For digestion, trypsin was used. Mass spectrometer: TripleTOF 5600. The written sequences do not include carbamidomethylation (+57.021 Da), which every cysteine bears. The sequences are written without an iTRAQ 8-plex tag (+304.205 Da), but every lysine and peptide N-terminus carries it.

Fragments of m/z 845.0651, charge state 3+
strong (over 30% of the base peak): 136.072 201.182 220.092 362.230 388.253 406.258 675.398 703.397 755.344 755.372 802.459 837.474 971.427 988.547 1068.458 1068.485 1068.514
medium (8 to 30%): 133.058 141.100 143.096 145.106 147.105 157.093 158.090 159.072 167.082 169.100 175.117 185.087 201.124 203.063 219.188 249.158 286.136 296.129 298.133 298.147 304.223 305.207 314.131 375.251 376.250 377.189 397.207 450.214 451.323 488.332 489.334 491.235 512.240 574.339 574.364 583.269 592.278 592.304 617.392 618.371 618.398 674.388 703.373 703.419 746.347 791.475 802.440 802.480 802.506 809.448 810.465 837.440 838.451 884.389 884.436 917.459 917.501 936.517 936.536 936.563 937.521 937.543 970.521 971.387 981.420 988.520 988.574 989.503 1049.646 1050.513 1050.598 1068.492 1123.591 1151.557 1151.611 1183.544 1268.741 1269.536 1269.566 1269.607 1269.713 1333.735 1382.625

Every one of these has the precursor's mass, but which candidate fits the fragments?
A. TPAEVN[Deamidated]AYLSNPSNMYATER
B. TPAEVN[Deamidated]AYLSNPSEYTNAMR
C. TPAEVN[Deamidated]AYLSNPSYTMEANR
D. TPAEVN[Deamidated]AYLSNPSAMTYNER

Choice B (TPAEVN[Deamidated]AYLSNPSEYTNAMR).

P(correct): 0.95
Ion assignments:
| m/z | ion |
|---|---|
| 158.090 | y1-NH3 |
| 175.117 | y1 |
| 286.136 | internal-VN[Deamidated]A |
| 314.131 | internal-PSE |
| 397.207 | internal-PAEV |
| 406.258 | b1 |
| 491.235 | y4 |
| 574.339 | b3 |
| 583.269 | internal-PAEVN[Deamidated]A |
| 592.278 | y5 |
| 675.398 | a4 |
| 703.397 | b4 |
| 755.344 | y6 |
| 802.459 | b5 |
| 884.389 | y7 |
| 917.501 | b6 |
| 970.521 | b7-H2O |
| 971.427 | y8 |
| 988.520 | b7 |
| 1068.485 | y9 |
| 1123.591 | a8 |
| 1151.611 | b8 |
| 1269.566 | y11 |
| 1382.625 | y12 |